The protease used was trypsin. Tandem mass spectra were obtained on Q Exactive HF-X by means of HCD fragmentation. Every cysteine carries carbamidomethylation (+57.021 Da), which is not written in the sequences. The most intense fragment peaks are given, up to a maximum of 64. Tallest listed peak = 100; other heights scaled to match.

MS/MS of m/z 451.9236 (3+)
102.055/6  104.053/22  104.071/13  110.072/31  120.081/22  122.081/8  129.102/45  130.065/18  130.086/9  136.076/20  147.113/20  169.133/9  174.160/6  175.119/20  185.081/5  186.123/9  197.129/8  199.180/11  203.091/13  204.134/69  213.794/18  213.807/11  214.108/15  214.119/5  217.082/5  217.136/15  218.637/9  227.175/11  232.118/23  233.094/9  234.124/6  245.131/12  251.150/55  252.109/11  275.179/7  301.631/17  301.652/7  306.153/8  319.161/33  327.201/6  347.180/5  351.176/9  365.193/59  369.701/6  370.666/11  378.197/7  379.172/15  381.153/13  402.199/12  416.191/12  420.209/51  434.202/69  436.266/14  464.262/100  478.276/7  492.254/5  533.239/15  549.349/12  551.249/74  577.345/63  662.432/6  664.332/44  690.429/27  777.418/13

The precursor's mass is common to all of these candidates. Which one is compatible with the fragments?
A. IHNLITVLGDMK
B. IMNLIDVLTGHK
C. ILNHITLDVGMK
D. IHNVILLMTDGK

Option D. The matched b and y ions number 4 for A, 2 for B, 3 for C and 12 for D.

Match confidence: very strong
Fragment annotation:
immonium M: 104.053
immonium H: 110.072
y1-H2O+: 129.102
y1-NH3+: 130.086
y1+: 147.113
y2-H2O+: 186.123
internal-IL-CO: 199.180
y2+: 204.134
internal-NV: 214.119
internal-TD: 217.082
internal-LM-CO: 217.136
internal-IL: 227.175
internal-MT: 233.094
internal-LM: 245.131
b2+: 251.150
internal-HN: 252.109
y3+: 319.161
internal-NVI: 327.201
b3-H2O+: 347.180
internal-HNV: 351.176
b3+: 365.193
y4-H2O+: 402.199
y4+: 420.209
a4+: 436.266
b4+: 464.262
y5-H2O+: 533.239
a5+: 549.349
y5+: 551.249
b5+: 577.345
a6+: 662.432
y6+: 664.332
b6+: 690.429
y7+: 777.418